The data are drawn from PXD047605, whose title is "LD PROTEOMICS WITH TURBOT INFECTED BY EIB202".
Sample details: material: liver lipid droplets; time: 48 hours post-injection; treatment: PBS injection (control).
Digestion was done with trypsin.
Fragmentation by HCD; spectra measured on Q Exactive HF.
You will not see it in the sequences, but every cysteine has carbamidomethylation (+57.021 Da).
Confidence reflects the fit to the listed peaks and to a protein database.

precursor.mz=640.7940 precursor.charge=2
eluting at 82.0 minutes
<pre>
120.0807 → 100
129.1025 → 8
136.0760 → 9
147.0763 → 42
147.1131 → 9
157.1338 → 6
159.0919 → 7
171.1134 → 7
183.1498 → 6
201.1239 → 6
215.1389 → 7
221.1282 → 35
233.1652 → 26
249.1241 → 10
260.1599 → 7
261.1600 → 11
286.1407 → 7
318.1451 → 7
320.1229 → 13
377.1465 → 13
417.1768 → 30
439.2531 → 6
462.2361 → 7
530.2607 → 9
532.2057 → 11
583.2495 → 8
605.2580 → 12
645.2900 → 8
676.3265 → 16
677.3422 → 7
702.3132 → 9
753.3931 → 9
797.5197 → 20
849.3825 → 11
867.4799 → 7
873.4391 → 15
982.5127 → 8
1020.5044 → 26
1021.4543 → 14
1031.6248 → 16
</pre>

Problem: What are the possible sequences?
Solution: DGFGLDPFGDLGA
Confidence in the match: 99%

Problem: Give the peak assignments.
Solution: 120.0807 immonium F | 147.0763 y2 | 417.1768 int. DPFG | 676.3265 y7 | 377.1465 b4 | 320.1229 b3 | 605.2580 b6 | 849.3825 b8 | 702.3132 b7 | 530.2607 int. PFGDL | 286.1407 int. GLD | 260.1599 y3

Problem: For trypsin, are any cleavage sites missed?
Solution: No site was missed.